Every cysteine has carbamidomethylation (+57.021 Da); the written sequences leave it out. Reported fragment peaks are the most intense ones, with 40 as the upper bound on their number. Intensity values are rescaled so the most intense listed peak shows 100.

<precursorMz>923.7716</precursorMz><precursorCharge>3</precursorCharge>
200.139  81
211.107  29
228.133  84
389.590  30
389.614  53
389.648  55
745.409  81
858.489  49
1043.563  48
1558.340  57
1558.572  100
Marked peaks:
- y_6, 745.41
- y_7, 858.49
- y_9, 1043.56
- b_2, 228.13
- b_2-17, 211.11
- a_2, 200.14
Sequence: NLDPFNEHSDEELWNALEEVQLK (60%)
Observed mass: 2768.293 Da

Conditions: Organism of origin: Bos taurus. Cells incubated 12 h in RPMI with 20% EV-depleted FCS; EV isolated from supernatant by ultracentrifugation, trypsin-digested; nanoLC-MS/MS on Q Exactive HF with Ultimate 3000; label-free quantification in Progenesis QI, Mascot search. Sample details: strain: TBL20 (BL20 infected with Theileria annulata Hissar); material: extracellular vesicles from culture supernatant; treatment: Theileria annulata infection; time: 12 hours conditioning; medium: RPMI with 20% EV-depleted fetal calf serum; extract: ultracentrifugation EV pellet, tryptic digest. For digestion, trypsin was used.